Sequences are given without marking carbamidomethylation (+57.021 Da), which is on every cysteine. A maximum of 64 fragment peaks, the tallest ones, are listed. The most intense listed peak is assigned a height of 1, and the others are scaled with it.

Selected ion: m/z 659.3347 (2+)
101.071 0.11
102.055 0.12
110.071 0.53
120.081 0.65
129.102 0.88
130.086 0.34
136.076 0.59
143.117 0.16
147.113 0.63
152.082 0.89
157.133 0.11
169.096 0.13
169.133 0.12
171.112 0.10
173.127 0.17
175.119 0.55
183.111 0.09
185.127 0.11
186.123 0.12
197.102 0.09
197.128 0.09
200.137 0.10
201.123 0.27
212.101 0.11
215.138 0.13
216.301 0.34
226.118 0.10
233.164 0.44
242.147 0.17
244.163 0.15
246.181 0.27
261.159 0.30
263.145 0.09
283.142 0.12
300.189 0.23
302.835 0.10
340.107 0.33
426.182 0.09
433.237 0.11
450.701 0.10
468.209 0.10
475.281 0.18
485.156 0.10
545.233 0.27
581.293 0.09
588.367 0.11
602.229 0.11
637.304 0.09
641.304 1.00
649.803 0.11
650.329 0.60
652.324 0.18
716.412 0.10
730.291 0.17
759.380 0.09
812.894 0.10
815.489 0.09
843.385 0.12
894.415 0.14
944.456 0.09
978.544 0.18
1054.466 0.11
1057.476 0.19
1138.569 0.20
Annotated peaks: y1+ at 147.11, y2+ at 246.18, y5+ at 475.28, y6+ at 588.37, y7+ at 716.41, y8+ at 815.49, y9+ at 978.54, y10+ at 1138.57, b2+ at 340.11, b4+ at 602.23, b5+ at 730.29, b6+ at 843.39, b7++ at 450.70, y1-H2O+ at 129.10, y1-NH3+ at 130.09, b3-H2O+ at 485.16, b9-H2O+ at 1054.47, a1+ at 152.08, parent-H2O++ at 650.33, internal LGA at 242.15, imm(Q) at 101.07, imm(H) at 110.07, imm(Y) at 136.08
Candidate: (+42.01)-HCYVQLGATVK
Certainty: strong
Elemental formula: C58H92N16O17S | Calculated monoisotopic mass: 1316.6547 Da | Precursor error: +0.1 ppm | Intensity explained: 47% | Bonds covered: 9 of 10 | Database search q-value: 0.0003 | Source protein: Unconventional myosin-VIIb (Myo7b, Q99MZ6) | Species: Mus musculus | Measured neutral mass: 1316.655 Da | Residues whose order the peaks leave open: A8-T9

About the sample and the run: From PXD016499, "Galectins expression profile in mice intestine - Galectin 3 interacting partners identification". Sample species: Mus musculus. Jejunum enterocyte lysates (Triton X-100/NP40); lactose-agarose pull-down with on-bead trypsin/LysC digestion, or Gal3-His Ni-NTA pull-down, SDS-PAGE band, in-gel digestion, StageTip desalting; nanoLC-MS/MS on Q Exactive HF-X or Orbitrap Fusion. Proteolytic enzyme: trypsin. Fragmentation = HCD.